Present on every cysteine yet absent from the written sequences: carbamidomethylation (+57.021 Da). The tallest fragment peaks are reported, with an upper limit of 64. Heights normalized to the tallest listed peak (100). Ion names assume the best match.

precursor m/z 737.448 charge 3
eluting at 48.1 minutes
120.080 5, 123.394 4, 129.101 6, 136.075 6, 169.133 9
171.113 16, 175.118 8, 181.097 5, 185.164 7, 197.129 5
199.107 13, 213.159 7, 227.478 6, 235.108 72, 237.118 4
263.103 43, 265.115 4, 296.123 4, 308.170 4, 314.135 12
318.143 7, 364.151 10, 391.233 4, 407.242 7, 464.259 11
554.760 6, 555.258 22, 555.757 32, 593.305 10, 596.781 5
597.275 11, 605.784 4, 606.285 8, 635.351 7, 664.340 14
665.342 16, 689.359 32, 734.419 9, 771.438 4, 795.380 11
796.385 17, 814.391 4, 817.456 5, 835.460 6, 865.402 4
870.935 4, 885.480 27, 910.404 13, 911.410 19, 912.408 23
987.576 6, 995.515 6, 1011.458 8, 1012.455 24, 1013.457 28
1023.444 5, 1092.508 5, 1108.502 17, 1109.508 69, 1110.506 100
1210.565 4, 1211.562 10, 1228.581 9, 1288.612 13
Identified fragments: nothing assigned
Candidate sequences: unassigned
Some peaks fit a peptide that may have been co-isolated: DFTPTDMAEFAAR, charge 2, m/z 736.33; its peaks: y1 175.118, b2 263.103, b3 364.151, y4 464.259, y5 593.305, y6 664.340, y7 795.380, y8 910.404, y9 1011.458, y10 1108.502

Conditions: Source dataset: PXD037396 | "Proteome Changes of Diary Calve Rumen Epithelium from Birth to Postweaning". The sample was sourced from Bos taurus. Proteolysis: trypsin. The fragmentation method was HCD, and the measurements were made on Q Exactive HF.